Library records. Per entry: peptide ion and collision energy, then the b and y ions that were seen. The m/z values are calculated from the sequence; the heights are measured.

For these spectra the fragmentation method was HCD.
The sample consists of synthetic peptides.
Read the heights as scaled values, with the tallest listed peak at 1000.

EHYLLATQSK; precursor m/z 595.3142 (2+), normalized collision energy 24
m/z 147.113 intensiteit 334 y1
m/z 234.145 intensiteit 130 y2
m/z 267.109 intensiteit 966 b2
m/z 430.172 intensiteit 440 b3
m/z 463.251 intensiteit 220 y4
m/z 530.793 intensiteit 342 y9++
m/z 534.288 intensiteit 538 y5
m/z 543.256 intensiteit 260 b4
m/z 647.372 intensiteit 450 y6
m/z 656.340 intensiteit 193 b5
m/z 760.456 intensiteit 552 y7
m/z 923.520 intensiteit 1000 y8

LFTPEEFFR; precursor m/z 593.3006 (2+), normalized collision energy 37
m/z 175.119 intensiteit 151 y1
m/z 261.160 intensiteit 436 b2
m/z 322.187 intensiteit 65 y2
m/z 362.207 intensiteit 60 b3
m/z 412.701 intensiteit 408 y6++
m/z 463.224 intensiteit 19 y7++
m/z 469.256 intensiteit 209 y3
m/z 598.298 intensiteit 382 y4
m/z 727.341 intensiteit 377 y5
m/z 824.394 intensiteit 1000 y6
m/z 925.441 intensiteit 330 y7
m/z 1072.510 intensiteit 69 y8

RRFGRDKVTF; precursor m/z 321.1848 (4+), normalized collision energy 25
m/z 166.086 intensiteit 677 y1
m/z 225.138 intensiteit 41 b5+++
m/z 247.652 intensiteit 52 y4++
m/z 263.481 intensiteit 248 b6+++
m/z 267.134 intensiteit 63 y2
m/z 306.179 intensiteit 240 b7+++
m/z 339.202 intensiteit 192 b8+++
m/z 372.884 intensiteit 1000 b9+++
m/z 394.717 intensiteit 165 b6++
m/z 458.765 intensiteit 77 b7++
m/z 508.299 intensiteit 45 b8++

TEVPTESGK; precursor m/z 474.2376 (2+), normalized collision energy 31
m/z 147.113 intensiteit 78 y1
m/z 204.134 intensiteit 26 y2
m/z 231.098 intensiteit 1000 b2
m/z 291.166 intensiteit 62 y3
m/z 309.658 intensiteit 135 y6++
m/z 330.166 intensiteit 89 b3
m/z 359.193 intensiteit 54 y7++
m/z 420.209 intensiteit 55 y4
m/z 521.257 intensiteit 73 y5
m/z 618.309 intensiteit 965 y6
m/z 717.378 intensiteit 390 y7

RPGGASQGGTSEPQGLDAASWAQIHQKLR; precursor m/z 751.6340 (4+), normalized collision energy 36
m/z 175.119 intensiteit 601 y1
m/z 254.161 intensiteit 175 b2
m/z 288.203 intensiteit 282 y2
m/z 327.670 intensiteit 90 b7++
m/z 341.211 intensiteit 102 y5++
m/z 356.180 intensiteit 245 b8++
m/z 384.691 intensiteit 204 b9++
m/z 397.753 intensiteit 50 y6++
m/z 416.298 intensiteit 236 y3
m/z 435.215 intensiteit 145 b10++
m/z 439.241 intensiteit 226 b5
m/z 497.301 intensiteit 131 y8++
m/z 526.273 intensiteit 245 b6
m/z 544.357 intensiteit 535 y4
m/z 590.341 intensiteit 71 y9++
m/z 633.857 intensiteit 243 y10++
m/z 640.346 intensiteit 237 y17+++
m/z 654.332 intensiteit 664 b7
m/z 669.375 intensiteit 205 y11++
m/z 681.415 intensiteit 1000 y5
m/z 704.894 intensiteit 277 y12++
m/z 711.353 intensiteit 419 b8
m/z 762.408 intensiteit 373 y13++
m/z 768.375 intensiteit 591 b9
m/z 794.500 intensiteit 498 y6
m/z 818.950 intensiteit 111 y14++
m/z 833.893 intensiteit 49 b18++
m/z 847.460 intensiteit 612 y15++
m/z 869.411 intensiteit 365 b19++
m/z 869.422 intensiteit 365 b10
m/z 898.451 intensiteit 129 y26+++
m/z 922.558 intensiteit 543 y7
m/z 956.454 intensiteit 292 b11
m/z 960.016 intensiteit 692 y17++
m/z 993.595 intensiteit 765 y8
m/z 1041.485 intensiteit 207 b22++
m/z 1085.497 intensiteit 973 b12
m/z 1179.675 intensiteit 345 y9
m/z 1266.707 intensiteit 598 y10
m/z 1337.744 intensiteit 318 y11
m/z 1408.781 intensiteit 239 y12
m/z 1523.808 intensiteit 154 y13
m/z 1693.913 intensiteit 82 y15

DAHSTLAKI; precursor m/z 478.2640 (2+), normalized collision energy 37
m/z 132.102 intensiteit 247 y1
m/z 187.071 intensiteit 39 b2
m/z 260.197 intensiteit 511 y2
m/z 324.130 intensiteit 1000 b3
m/z 331.234 intensiteit 137 y3
m/z 385.232 intensiteit 129 y7++
m/z 411.162 intensiteit 429 b4
m/z 412.717 intensiteit 31 b8++
m/z 420.751 intensiteit 18 y8++
m/z 444.318 intensiteit 37 y4
m/z 512.210 intensiteit 573 b5
m/z 545.366 intensiteit 54 y5
m/z 625.294 intensiteit 418 b6
m/z 632.398 intensiteit 137 y6
m/z 696.331 intensiteit 282 b7
m/z 769.457 intensiteit 44 y7
m/z 824.426 intensiteit 18 b8